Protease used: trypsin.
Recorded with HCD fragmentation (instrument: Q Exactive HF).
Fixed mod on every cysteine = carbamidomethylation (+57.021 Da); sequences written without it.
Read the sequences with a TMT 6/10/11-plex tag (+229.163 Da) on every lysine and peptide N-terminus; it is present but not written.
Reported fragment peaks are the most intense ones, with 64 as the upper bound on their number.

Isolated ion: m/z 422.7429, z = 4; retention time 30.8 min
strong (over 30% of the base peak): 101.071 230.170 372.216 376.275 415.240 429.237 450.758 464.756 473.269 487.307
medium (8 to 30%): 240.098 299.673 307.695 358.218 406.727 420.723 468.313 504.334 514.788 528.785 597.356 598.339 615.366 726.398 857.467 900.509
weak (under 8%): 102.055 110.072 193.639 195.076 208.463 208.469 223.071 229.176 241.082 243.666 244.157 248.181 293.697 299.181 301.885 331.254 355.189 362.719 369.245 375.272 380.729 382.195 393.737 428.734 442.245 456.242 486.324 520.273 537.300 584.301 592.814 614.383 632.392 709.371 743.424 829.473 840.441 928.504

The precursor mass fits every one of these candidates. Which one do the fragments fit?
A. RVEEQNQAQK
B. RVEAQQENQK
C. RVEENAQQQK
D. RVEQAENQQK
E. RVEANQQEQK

Option C: RVEENAQQQK.

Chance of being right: 99%
What each peak is: {"imm Q": 101.071, "imm E": 102.055, "b1++": 193.639, "tag ion": 230.170, "y2-NH3++": 244.157, "b3-NH3++": 299.181, "b3++": 307.695, "b4++": 372.216, "y1": 376.275, "y4++": 380.729, "b5-NH3++": 420.723, "b5++": 429.237, "b6-NH3++": 456.242, "b6++": 464.756, "b2-NH3": 468.313, "y6++": 473.269, "y2-H2O": 486.324, "y2-NH3": 487.307, "y2": 504.334, "b7-NH3++": 520.273, "b7++": 528.785, "b8-NH3++": 584.301, "b8++": 592.814, "b3-NH3": 597.356, "b3": 614.383, "y3-NH3": 615.366, "y3": 632.392, "b4-NH3": 726.398, "b4": 743.424, "a5": 829.473, "b5-NH3": 840.441, "b5": 857.467, "a6": 900.509, "b6": 928.504}